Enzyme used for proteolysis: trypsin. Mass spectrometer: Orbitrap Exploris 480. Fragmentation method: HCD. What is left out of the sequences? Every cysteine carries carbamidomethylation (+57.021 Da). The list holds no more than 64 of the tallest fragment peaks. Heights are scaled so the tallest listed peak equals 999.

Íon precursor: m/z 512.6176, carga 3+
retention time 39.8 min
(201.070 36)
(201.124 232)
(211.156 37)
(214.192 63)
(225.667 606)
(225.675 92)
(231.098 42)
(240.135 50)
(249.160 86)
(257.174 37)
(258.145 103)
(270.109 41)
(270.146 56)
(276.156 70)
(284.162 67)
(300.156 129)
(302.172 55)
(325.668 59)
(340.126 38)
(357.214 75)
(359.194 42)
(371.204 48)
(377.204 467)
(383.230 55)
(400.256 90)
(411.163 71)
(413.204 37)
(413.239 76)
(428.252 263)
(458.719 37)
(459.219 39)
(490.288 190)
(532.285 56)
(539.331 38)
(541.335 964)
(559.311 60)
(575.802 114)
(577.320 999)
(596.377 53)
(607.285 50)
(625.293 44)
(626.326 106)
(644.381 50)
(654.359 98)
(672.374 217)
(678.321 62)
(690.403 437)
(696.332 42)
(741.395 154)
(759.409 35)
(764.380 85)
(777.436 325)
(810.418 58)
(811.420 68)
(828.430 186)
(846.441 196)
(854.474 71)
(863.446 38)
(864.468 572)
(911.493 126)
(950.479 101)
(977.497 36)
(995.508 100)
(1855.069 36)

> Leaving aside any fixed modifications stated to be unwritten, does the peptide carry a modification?
No, there is none to report.

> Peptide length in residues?
14 residues in total.

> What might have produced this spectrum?
- KIDAIMSSLSITEK, high, 99%

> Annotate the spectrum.
y(5) (577.320) | b(5) (541.335) | y(8) (864.468) | y(3) (377.204) | y(6) (690.403) | y(7) (777.436) | b(4) (428.252) | internal-SL (201.124) | b(6) (672.374) | b(8) (846.441) | y(4) (490.288) | b(8)-H2O (828.430) | b(7)-H2O (741.395) | internal-IDA (300.156) | y(2)-H2O (258.145) | y(9) (995.508) | b(6)-H2O (654.359) | a(4) (400.256) | internal-IDAI (413.239) | b(3) (357.214) | y(2) (276.156) | internal-SIT-H2O (284.162) | a(2) (214.192) | y(5)-H2O (559.311) | internal-SIT (302.172) | a(6) (644.381) | b(7)-H2O 2+ (371.204) | internal-TE (231.098) | y(3)-H2O (359.194) | y(9)-H2O (977.497) | b(7) (759.409)

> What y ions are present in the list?
y2, y3, y4, y5, y6, y7, y8 and y9.